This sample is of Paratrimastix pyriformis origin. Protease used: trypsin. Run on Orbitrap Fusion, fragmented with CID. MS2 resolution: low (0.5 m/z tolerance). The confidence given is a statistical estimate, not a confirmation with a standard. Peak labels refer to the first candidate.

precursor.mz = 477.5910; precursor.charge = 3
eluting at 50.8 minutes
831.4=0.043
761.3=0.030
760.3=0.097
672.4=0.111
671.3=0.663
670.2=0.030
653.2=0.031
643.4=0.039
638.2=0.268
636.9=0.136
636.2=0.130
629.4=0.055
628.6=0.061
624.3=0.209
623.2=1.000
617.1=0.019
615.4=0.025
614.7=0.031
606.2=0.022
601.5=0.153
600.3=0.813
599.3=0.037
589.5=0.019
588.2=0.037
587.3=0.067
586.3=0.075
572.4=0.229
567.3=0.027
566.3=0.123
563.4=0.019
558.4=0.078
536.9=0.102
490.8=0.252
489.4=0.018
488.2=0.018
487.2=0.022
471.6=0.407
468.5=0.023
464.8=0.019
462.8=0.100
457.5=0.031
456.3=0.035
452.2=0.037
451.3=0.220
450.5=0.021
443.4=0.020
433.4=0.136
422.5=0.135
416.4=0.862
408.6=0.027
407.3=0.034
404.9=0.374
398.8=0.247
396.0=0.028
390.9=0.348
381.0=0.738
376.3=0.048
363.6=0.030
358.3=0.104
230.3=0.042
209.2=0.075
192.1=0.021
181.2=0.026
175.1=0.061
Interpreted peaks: 175.1 = y(1), 358.3 = b(1), 381.0 = y(6)++, 404.9 = b(5)++, 416.4 = y(7)++, 433.4 = b(6)++, 443.4 = a(2), 451.3 = y(3), 452.2 = y(3) iso1, 471.6 = prec-H2O+++, 490.8 = b(7)++, 566.3 = y(4), 567.3 = y(4) iso1, 572.4 = b(8)++ or a(3), 600.3 = b(3), 601.5 = b(3) iso1, 623.2 = y(5), 624.3 = y(5) iso1, 671.3 = b(4), 672.4 = b(4) iso1, 760.3 = y(6), 761.3 = y(6) iso1, 831.4 = y(7)
Candidate peptides:
- [TMT6plex]-QIEAHGDYIR	99%
Modified residues: a TMT 6/10/11-plex tag on the N-terminus | Explained intensity: 72% | Source protein: Coatomer subunit beta' (PAPYR_10407, A0ABQ9YMM1) | Organism: Paratrimastix pyriformis